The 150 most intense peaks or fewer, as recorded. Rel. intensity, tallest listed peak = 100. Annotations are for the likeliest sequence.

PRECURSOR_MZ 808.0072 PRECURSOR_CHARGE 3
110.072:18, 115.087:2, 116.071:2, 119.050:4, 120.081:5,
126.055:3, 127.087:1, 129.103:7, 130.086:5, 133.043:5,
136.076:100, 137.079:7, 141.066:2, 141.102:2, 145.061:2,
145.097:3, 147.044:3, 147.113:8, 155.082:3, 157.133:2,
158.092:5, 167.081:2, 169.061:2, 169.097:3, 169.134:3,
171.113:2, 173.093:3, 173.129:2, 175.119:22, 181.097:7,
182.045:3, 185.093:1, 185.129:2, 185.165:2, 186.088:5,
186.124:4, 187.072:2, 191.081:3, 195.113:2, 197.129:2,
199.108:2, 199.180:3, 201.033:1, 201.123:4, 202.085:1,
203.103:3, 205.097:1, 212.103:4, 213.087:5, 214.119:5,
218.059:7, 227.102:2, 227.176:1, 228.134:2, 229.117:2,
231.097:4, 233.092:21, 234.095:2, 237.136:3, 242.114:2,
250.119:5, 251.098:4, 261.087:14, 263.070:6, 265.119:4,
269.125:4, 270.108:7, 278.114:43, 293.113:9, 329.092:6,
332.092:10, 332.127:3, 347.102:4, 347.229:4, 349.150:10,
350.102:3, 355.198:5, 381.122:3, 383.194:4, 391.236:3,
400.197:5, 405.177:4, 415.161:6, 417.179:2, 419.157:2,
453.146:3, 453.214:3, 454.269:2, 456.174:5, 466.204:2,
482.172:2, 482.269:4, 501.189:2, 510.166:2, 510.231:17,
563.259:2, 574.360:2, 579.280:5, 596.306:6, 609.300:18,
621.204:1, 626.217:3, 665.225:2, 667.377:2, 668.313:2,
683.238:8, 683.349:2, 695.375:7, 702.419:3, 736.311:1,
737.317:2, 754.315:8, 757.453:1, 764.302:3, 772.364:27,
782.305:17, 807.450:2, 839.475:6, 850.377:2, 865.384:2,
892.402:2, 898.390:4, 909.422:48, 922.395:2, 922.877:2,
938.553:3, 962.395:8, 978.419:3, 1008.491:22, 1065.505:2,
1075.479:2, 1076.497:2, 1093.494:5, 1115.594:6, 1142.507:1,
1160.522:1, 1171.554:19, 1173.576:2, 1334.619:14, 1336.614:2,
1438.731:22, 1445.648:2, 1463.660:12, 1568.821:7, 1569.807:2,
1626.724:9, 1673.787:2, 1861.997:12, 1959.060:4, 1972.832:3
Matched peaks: 175.119 y1, 453.214 y3, 510.231 y4, 609.300 y5, 772.364 y6, 909.422 y7, 1008.491 y8, 1171.554 y9, 1334.619 y10, 1463.660 y11, 1626.724 y12, 922.395 y14++, 1972.832 y15, 278.114 b2, 349.150 b3, 158.092 y1-NH3, 892.402 y7-NH3, 1445.648 y11-H2O, 261.087 b2-NH3, 332.127 b3-NH3, 250.119 a2, 145.097 int(AT-CO), 155.082 int(AT-H2O), 169.061 int(EG-H2O), 173.093 int(AT), 186.088 int(NA), 187.072 int(EG), 203.103 int(TE-CO), 213.087 int(TE-H2O), 218.059 int(GC(+57.02)), 231.097 int(TE), 237.136 int(VH), 265.119 int(YE-CO), 293.113 int(YE), 329.092 int(EGC(+57.02)-H2O), 347.102 int(EGC(+57.02)), 381.122 int(GC(+57.02)Y), 400.197 int(YVH), 453.146 int(C(+57.02)YE), 456.174 int(YEY), 510.166 int(EGC(+57.02)Y), 563.259 int(YYVH), 110.072 Imm-H, 133.043 Imm-C(cam), 136.076 Imm-Y, 137.079 Imm-Y 13C
First choice: YNATEGC(+57.02)YEYYVHYVGYDR (confident)
Monoisotopic mass: 2421.0008 Da; Bond coverage: 15 of 18; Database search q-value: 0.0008; Species: Spodoptera frugiperda; Observed mass: 2421.000 Da

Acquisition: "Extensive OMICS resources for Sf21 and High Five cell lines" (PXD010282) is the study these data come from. Species listed for the study: Spodoptera frugiperda and Trichoplusia ni. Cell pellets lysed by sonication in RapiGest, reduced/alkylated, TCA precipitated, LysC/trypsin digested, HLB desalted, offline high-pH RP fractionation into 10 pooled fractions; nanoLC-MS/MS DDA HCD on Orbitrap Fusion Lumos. The sample: strain: Sf21; material: cells; extract: tryptic peptides, high pH reversed-phase prefractionated; method: MaxQuant Andromeda peak list, HCD FTMS. Protease for the digest: trypsin. These are deconvoluted peaks, so an ion of higher charge, the precursor included, can appear at its 1+ m/z.